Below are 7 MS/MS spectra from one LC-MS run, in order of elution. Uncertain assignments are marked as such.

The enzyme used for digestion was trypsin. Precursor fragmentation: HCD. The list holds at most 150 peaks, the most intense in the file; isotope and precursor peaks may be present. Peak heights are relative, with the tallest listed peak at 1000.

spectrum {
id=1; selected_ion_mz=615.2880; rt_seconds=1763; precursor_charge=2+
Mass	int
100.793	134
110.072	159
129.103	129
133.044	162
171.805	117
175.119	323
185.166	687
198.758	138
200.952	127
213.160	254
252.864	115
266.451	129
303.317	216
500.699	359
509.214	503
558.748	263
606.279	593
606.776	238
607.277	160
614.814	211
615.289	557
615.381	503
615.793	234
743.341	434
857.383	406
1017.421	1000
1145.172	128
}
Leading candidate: IVC[Carbamidomethyl]NHSNTER
Conf.: very high
Labelled peaks: [(110.072, "Imm-H"), (133.044, "Imm-C(cam)"), (175.119, "y1"), (185.166, "a2"), (213.160, "b2"), (500.699, "y8-17(2+)"), (509.214, "y8(2+)"), (558.748, "y9(2+)"), (606.279, "y5"), (607.277, "y5 isotope"), (615.289, "precursor(2+)"), (615.793, "precursor(2+) isotope"), (743.341, "y6"), (857.383, "y7"), (1017.421, "y8")]

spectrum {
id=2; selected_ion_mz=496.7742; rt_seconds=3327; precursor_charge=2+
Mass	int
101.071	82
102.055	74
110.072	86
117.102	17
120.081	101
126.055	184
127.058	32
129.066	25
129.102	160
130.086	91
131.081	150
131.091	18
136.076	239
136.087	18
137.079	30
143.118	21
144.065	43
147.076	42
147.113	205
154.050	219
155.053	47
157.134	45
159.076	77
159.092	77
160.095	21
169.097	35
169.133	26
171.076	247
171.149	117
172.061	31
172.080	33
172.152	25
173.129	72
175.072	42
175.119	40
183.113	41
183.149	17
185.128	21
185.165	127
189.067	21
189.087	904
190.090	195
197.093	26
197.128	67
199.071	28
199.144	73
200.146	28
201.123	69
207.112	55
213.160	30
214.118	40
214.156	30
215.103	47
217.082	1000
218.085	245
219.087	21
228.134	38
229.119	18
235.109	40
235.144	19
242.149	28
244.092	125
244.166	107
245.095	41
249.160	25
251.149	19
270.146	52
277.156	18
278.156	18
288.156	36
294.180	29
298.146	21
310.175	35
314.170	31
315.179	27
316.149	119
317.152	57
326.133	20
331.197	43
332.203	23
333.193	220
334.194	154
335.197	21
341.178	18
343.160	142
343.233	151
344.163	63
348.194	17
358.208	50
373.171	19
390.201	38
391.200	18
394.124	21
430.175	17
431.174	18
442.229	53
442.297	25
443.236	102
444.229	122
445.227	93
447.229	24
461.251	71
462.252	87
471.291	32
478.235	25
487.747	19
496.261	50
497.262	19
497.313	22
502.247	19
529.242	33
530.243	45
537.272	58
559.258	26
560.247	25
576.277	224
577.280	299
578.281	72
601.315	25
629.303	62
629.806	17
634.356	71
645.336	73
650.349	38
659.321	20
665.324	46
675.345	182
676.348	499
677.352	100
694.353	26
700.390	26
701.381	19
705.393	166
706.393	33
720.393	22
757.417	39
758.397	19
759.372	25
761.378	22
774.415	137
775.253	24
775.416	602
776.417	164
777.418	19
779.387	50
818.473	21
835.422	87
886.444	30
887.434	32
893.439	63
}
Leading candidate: SSIAYINPK
Conf.: high
Labelled peaks: [(129.102, "y1-18"), (130.086, "y1-17"), (131.091, "y1-17 isotope"), (136.076, "Imm-Y"), (137.079, "Imm-Y isotope"), (147.076, "a2"), (147.113, "y1"), (175.072, "b2"), (244.166, "y2"), (270.146, "b3-18"), (288.156, "b3"), (341.178, "b4-18"), (358.208, "y3"), (471.291, "y4"), (634.356, "y5"), (705.393, "y6"), (706.393, "y6 isotope"), (818.473, "y7")]

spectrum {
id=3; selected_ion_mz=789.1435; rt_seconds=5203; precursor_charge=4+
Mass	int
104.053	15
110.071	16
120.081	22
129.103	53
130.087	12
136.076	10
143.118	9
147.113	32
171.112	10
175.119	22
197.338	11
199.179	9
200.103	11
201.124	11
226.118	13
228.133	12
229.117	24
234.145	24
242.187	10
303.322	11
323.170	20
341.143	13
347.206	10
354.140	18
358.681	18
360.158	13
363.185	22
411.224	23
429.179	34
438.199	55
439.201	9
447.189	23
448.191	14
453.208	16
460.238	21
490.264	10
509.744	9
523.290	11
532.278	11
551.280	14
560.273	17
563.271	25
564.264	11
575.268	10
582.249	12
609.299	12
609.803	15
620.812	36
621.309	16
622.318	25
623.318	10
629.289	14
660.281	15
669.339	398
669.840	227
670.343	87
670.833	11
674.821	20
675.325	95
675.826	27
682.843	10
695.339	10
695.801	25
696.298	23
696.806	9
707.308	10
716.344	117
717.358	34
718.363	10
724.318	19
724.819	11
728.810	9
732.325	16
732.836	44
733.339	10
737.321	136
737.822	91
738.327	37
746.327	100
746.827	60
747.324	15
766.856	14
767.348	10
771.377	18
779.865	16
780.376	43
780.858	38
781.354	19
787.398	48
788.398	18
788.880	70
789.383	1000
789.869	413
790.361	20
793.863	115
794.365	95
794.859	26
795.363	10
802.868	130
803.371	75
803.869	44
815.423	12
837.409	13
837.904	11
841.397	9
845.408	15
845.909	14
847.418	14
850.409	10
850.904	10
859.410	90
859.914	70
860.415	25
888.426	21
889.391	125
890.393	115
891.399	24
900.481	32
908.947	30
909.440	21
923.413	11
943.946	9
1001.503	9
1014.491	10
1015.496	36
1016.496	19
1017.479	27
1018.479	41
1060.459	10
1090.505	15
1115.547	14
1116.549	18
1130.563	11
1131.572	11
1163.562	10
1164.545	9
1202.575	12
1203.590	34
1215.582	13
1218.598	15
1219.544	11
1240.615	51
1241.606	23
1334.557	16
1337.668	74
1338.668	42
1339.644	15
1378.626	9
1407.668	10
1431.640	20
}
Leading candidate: SEHVENAGVHSGDATLIVPPQDLAPETVDR
Conf.: very high
Labelled peaks: [(110.071, "Imm-H"), (175.119, "y1"), (201.124, "int TV"), (226.118, "int PQ"), (228.133, "int AGV"), (229.117, "int VE"), (323.170, "int PPQ"), (341.143, "int PQD"), (354.140, "b3"), (358.681, "y6(2+)"), (411.224, "int LAPE"), (438.199, "int PPQD"), (439.201, "int PPQD isotope"), (453.208, "b4"), (490.264, "y4"), (551.280, "int PPQDL"), (563.271, "y10-18(2+)"), (582.249, "b5"), (620.812, "y11(2+)"), (621.309, "y11(2+) isotope"), (622.318, "int PPQDLA"), (623.318, "int PPQDLA isotope"), (660.281, "b13(2+)"), (669.339, "y12(2+)"), (669.840, "y12(2+) isotope"), (670.343, "y12(2+) 2nd isotope"), (695.801, "b14(2+)"), (696.298, "b14(2+) isotope"), (737.321, "b15-18(2+)"), (737.822, "b15-18(2+) isotope"), (738.327, "b15-18(2+) 2nd isotope"), (746.327, "b15(2+)"), (746.827, "b15(2+) isotope"), (747.324, "b15(2+) 2nd isotope"), (787.398, "y7"), (788.398, "y7 isotope"), (793.863, "b16-18(2+)"), (794.365, "b16-18(2+) isotope"), (794.859, "b16-18(2+) 2nd isotope"), (795.363, "b16-18(2+) 3rd isotope"), (802.868, "b16(2+)"), (803.371, "b16(2+) isotope"), (803.869, "b16(2+) 2nd isotope"), (850.409, "b17-18(2+)"), (850.904, "b17-18(2+) isotope"), (859.410, "b17(2+)"), (859.914, "b17(2+) isotope"), (860.415, "b17(2+) 2nd isotope"), (900.481, "y8"), (908.947, "b18(2+)"), (923.413, "b9"), (1015.496, "y9"), (1016.496, "y9 isotope"), (1240.615, "y11"), (1337.668, "y12"), (1338.668, "y12 isotope")]

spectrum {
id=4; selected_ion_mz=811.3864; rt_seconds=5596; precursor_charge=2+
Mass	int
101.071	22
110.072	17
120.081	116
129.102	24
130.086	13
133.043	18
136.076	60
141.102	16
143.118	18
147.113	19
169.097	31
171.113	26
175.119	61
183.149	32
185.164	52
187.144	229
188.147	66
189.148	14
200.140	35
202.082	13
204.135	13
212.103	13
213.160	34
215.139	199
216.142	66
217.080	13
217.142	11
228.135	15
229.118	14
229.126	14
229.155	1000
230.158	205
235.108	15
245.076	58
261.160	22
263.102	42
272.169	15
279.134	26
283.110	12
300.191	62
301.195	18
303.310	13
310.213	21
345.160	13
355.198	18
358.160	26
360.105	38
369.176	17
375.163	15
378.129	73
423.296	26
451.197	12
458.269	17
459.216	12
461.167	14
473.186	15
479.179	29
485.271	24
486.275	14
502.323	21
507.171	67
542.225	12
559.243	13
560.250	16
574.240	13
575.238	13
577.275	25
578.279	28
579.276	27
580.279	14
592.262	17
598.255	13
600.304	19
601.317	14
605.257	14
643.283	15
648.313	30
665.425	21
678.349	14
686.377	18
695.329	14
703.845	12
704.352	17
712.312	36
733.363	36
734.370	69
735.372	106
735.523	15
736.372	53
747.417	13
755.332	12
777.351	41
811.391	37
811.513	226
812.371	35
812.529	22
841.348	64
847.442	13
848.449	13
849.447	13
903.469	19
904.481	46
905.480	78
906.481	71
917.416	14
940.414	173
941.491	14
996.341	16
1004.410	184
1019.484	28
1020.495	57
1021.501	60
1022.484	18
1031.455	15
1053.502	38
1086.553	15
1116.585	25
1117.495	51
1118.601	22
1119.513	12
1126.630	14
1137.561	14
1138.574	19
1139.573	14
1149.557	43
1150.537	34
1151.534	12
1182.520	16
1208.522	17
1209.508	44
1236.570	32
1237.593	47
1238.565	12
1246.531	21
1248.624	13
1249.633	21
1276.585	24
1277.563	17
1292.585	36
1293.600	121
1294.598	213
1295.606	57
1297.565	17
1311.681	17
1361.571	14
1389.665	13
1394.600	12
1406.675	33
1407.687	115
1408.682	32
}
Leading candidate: unidentified

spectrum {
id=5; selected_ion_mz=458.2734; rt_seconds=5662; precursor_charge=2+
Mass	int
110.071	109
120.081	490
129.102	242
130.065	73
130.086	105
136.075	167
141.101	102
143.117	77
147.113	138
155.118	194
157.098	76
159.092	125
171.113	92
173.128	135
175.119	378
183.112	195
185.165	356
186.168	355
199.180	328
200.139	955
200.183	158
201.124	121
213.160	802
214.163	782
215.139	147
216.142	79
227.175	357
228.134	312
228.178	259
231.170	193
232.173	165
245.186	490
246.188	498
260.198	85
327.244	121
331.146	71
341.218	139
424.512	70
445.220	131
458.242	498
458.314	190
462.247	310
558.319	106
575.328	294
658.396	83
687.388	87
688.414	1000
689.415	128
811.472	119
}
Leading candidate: NILLPW[Trp->Kynurenin]R
Conf.: high
Labelled peaks: [(159.092, "Imm-W"), (175.119, "y1"), (200.139, "a2"), (228.134, "b2"), (341.218, "b3"), (445.220, "y3-17"), (462.247, "y3"), (575.328, "y4"), (688.414, "y5"), (689.415, "y5 isotope")]

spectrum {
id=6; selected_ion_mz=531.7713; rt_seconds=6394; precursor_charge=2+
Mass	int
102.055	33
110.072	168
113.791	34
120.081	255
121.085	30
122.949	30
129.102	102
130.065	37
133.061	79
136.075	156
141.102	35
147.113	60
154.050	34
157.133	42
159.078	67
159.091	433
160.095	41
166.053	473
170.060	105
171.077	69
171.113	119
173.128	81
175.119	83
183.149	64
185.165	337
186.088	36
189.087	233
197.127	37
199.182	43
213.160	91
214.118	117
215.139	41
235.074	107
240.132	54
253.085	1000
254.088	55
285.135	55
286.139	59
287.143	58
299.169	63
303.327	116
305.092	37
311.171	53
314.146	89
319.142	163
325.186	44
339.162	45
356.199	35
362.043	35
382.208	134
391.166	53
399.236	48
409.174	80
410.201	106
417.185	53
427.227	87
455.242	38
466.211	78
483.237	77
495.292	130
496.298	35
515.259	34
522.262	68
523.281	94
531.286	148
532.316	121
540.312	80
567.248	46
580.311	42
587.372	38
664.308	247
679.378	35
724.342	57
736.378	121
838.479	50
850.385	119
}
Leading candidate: VIWPTFHY
Conf.: moderate
Labelled peaks: [(110.072, "Imm-H"), (120.081, "Imm-F"), (121.085, "Imm-F isotope"), (136.075, "Imm-Y"), (159.091, "Imm-W"), (160.095, "Imm-W isotope"), (185.165, "a2"), (213.160, "b2"), (319.142, "y2"), (399.236, "b3"), (466.211, "y3"), (483.237, "int PTFH"), (567.248, "y4"), (664.308, "y5"), (850.385, "y6")]

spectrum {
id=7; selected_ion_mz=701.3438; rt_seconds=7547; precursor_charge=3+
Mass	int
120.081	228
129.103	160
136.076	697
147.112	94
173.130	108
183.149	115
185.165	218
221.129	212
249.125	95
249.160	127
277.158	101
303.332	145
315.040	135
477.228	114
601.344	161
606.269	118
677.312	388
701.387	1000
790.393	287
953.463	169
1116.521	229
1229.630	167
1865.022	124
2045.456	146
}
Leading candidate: TFDAGPNAVLYYLAENESK
Conf.: high
Labelled peaks: [(120.081, "Imm-F"), (129.103, "y1-18"), (136.076, "Imm-Y"), (147.112, "y1"), (221.129, "a2"), (249.125, "b2"), (477.228, "y4"), (606.269, "y5"), (677.312, "y6"), (790.393, "y7"), (953.463, "y8"), (1116.521, "y9")]